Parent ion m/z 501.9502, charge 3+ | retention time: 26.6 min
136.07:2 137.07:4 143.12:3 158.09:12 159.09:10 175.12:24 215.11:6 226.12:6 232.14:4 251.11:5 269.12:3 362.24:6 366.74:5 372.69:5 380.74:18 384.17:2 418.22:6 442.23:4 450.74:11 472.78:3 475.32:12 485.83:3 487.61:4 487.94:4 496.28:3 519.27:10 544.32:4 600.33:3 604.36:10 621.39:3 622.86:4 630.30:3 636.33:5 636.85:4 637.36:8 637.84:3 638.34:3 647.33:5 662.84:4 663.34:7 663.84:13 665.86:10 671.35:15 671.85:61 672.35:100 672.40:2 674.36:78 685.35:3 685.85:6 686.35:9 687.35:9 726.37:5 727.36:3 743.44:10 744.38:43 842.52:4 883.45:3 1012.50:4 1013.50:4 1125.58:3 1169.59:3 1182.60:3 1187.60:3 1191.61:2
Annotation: 175.12 (y1), 232.14 (y2), 418.22 (y3), 519.27 (y4), 647.33 (y5), 744.38 (y6), 372.69 (y6++), 450.74 (y7++), 362.24 (b1), 475.32 (b2), 604.36 (b3), 380.74 (b4++), 636.85 (b8++), 158.09 (y1-NH3), 215.11 (y2-NH3), 630.30 (y5-NH3), 726.37 (y6-H2O), 727.36 (y6-NH3), 883.45 (y7-NH3), 442.23 (y7-NH3++), 1012.50 (y8-NH3), 1125.58 (y9-NH3), 743.44 (b4-NH3), 496.28 (p-NH3+++), 159.09 (immonium W), 1013.50 (y8-NH3 iso1)
Candidates, best first:
* [TMTpro]-GLERPQTWGR [0.99]
Modifications: a TMTpro tag on the N-terminus; Formula: C60[13C]7H107N19[15N]2O18; Theoretical neutral mass: 1502.8279 Da; Precursor error: +0.6 ppm; Explained intensity: 36%; Bonds covered: 9 of 9; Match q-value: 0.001; Species: Mus musculus

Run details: Sample source (organism): Mus musculus. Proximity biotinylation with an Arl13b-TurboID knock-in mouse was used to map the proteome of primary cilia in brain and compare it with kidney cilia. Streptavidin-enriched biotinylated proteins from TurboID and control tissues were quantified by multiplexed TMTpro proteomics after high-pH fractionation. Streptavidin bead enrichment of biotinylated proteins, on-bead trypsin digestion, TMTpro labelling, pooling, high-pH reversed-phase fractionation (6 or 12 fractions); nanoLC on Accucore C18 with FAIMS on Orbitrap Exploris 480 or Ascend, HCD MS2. Experimental condition: extract: streptavidin-enriched biotinylated proteins; fraction: fraction 8. Digestion enzyme: trypsin. Fragmentation was done with HCD.